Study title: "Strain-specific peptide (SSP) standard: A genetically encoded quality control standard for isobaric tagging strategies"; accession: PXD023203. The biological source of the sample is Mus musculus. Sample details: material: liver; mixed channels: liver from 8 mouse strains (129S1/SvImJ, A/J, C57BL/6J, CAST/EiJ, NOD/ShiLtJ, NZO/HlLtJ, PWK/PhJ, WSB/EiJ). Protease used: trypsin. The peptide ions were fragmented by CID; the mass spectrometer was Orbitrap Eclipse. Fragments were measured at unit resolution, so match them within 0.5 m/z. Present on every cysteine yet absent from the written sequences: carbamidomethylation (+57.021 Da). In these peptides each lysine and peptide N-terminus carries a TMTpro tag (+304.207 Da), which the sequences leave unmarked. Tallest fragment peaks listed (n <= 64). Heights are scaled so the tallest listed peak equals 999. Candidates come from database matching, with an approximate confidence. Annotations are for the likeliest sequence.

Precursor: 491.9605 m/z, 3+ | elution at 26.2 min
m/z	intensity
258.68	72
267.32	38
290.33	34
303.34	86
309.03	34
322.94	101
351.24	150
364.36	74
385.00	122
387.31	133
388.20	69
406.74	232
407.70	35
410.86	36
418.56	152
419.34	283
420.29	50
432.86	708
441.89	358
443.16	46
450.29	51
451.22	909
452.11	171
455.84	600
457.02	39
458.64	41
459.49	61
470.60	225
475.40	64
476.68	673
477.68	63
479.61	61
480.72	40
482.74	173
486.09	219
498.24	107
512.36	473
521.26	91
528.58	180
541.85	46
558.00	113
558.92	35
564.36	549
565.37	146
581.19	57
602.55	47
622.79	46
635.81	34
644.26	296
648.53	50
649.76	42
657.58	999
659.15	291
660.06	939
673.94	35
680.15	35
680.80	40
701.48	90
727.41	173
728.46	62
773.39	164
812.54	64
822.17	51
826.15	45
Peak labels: y1+ = 451.22 | b5++ = 455.84 | y2+ = 564.36 | b6++ = 512.36 | b3+ = 644.26 | b1+ = 419.34 | y4-H2O++ = 406.74 | precursor-H2O+++ = 486.09 | y6++ = 528.58 | y1+ isotope = 452.11 | b4+ = 773.39 | y3++ = 351.24 | y2+ isotope = 565.37 | b4++ = 387.31 | b2-H2O+ = 498.24 | y3+ = 701.48 | b1+ isotope = 420.29
Putative peptide: NPQT(+27.99)HLK
Confidence: 90%
Other contenders: none close
Precursor mass error: +0.0 ppm
Bonds covered: 5 of 6
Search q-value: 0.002